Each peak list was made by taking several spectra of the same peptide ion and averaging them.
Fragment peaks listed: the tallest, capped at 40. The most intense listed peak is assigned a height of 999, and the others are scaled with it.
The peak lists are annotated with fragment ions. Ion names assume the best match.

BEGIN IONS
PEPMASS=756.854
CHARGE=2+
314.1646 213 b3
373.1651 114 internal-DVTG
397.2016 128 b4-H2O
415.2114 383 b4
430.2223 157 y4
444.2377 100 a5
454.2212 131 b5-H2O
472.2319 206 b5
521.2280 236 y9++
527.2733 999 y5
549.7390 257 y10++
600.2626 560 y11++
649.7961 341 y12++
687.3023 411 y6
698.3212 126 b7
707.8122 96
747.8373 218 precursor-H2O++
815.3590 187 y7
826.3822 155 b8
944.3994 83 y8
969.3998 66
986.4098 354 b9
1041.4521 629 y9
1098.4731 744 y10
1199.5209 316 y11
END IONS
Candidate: VDVTGPEQC[Carbamidomethyl]PPEGK
Certainty: secure
Modifications: carbamidomethylation on C9; Formula: C63H101N17O24S; Intensity explained: 98%; Backbone bonds with an ion: 9 of 13; Order not shown by the fragments: V1-D2, P11-K14

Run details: This sample is of Zea mays origin. Dissociation method: CID.